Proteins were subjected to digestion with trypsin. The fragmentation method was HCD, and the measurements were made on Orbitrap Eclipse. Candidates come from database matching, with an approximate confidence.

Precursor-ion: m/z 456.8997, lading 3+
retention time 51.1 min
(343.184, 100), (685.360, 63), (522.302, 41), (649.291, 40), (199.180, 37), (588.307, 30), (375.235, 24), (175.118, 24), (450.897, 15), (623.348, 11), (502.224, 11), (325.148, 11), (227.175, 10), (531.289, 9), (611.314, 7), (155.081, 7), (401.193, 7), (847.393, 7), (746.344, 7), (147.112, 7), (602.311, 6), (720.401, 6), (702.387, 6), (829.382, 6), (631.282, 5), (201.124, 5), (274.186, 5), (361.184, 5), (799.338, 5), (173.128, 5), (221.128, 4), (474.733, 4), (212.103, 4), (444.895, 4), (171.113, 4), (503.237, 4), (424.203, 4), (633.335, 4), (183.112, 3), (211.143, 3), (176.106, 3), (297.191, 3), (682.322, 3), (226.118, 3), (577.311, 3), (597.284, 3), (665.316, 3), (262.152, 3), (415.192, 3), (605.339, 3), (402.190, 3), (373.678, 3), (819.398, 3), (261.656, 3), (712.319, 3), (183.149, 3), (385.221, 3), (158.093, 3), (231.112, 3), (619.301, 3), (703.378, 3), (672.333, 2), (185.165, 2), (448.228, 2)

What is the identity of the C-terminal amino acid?
Arginine (R)

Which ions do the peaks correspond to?
175.118 y1 +R | 274.186 y2 +V | 375.235 y3 +T | 522.302 y4 +F | 261.656 y4^2+ | 623.348 y5 +T | 720.401 y6 +P | 611.314 y10^2+ | 649.291 b5 | 325.148 b5^2+ | 746.344 b6 +P | 373.678 b6^2+ | 847.393 b7 +T | 424.203 b7^2+ | 158.093 y1-17 | 605.339 y5-18 | 702.387 y6-18 | 703.378 y6-17 | 602.311 y10-18^2+ | 231.112 b2-18 | 631.282 b5-18 | 829.382 b7-18 | 415.192 b7-18^2+ | 221.128 a2 | 819.398 a7 | 450.897 p-18^3+ | 502.224 internal-TRED

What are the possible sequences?
FTREDPTFTVR
Chance of being right: 0.99
Could also be: -

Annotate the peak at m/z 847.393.
m/z 847.393 is b7: the first 7 residues (FTREDPT), charge 1+.

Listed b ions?
b5, b6 and b7.